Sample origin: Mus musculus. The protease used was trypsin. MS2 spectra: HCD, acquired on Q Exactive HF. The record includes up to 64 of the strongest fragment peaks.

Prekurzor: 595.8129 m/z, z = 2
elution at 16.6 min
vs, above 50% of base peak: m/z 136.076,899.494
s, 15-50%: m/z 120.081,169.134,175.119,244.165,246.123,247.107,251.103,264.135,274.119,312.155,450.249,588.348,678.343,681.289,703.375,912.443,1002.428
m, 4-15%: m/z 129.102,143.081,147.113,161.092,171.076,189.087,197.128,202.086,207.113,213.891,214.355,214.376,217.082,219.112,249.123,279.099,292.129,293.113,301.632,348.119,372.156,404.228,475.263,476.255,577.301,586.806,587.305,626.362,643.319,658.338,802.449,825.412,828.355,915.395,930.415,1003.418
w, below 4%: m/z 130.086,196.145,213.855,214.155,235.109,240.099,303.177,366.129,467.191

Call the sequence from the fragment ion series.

A neutral mass of 1189.611 Da follows from the precursor at m/z 595.8129 with charge 2+.

y ladder as read from the C-terminus, with water plus a proton (19.018) as the base:
y1 175.119: +156.101 = R
y ion 303.177: +128.058 = a gap consistent with Q, or A + G
y ion 404.228: +101.051 = T
y ion 475.263: +71.035 = A
y ion 588.348: +113.085 = L/I
y ion 703.375: +115.027 = D
y ion 802.449: +99.074 = V
y ion 899.494: +97.045 = P
From the final y ion to the full peptide (MH+): 291.12 = a gap consistent with Q + Y

Partial sequence: {291.12}PVDLAT{128.058}R. I and L are not distinguished.

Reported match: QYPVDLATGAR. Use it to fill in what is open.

291.12 = QY (calculated 291.122)
128.058 = GA (calculated 128.059)
The peptide's calculated mass is 1189.609 Da.

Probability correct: 0.99
Interpreted peaks: 175.12 is y1; 303.18 is y3; 404.23 is y4; 475.26 is y5; 588.35 is y6; 703.38 is y7; 802.45 is y8; 899.49 is y9; 450.25 is y9++; 292.13 is b2; 274.12 is b2-H2O; 372.16 is b3-NH3; 264.14 is a2; 586.81 is precursor-H2O++; 587.31 is precursor-NH3++; 169.13 is internal-PV-CO; 197.13 is internal-PV; 312.16 is internal-PVD; 136.08 is immonium Y